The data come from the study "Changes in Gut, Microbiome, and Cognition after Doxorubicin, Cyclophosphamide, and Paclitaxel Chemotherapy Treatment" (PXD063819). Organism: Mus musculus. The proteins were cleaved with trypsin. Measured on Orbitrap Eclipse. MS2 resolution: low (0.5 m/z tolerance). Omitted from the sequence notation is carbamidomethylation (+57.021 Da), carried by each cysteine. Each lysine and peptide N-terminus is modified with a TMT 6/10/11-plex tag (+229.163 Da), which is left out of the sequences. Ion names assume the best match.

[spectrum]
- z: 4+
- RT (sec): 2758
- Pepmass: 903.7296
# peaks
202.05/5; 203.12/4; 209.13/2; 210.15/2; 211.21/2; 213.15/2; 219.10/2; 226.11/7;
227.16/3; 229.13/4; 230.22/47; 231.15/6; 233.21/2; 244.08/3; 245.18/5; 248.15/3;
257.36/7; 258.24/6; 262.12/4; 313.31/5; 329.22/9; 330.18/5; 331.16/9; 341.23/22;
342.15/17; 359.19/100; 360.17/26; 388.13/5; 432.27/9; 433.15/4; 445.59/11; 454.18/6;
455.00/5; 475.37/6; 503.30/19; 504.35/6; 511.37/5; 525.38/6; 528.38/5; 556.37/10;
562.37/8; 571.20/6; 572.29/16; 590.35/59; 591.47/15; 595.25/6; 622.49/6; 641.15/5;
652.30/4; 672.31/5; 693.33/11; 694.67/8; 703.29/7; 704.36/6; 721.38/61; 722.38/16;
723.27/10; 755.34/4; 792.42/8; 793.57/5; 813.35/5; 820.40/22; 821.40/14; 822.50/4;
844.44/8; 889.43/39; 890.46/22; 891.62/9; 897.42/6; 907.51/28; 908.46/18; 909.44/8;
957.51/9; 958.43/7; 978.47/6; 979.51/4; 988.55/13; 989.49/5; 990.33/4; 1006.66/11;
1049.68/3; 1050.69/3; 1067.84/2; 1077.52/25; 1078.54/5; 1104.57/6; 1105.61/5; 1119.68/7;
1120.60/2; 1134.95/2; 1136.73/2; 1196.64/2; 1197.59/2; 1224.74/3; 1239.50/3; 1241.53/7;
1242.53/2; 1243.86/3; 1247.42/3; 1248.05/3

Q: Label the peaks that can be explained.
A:
m/z 245.18: y2-NH3
m/z 262.12: y2
m/z 331.16: b1
m/z 341.23: y3-H2O
m/z 359.19: y3
m/z 360.17: y3 isotope
m/z 432.27: b2
m/z 475.37: a3
m/z 503.30: b3
m/z 504.35: b3 isotope
m/z 571.20: y5
m/z 572.29: b4-H2O
m/z 590.35: b4
m/z 591.47: b4 isotope
m/z 672.31: y6
m/z 721.38: b5
m/z 722.38: b5 isotope
m/z 820.40: b6
m/z 821.40: b6 isotope
m/z 844.44: y8
m/z 889.43: b7-H2O
m/z 890.46: b7-H2O isotope
m/z 907.51: b7
m/z 908.46: b7 isotope
m/z 957.51: y9
m/z 988.55: b8-H2O
m/z 989.49: b8-H2O isotope
m/z 1006.66: b8
m/z 1077.52: y17^2
m/z 1104.57: y10
m/z 1119.68: b9
m/z 1120.60: b9 isotope

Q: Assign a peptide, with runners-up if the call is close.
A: TTASMVSVLPQDPTKPCVHFLTATPDPSR (confidence 99%)

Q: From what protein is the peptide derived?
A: Secernin-2 (Scrn2, Q8VCA8), residues 285 to 313.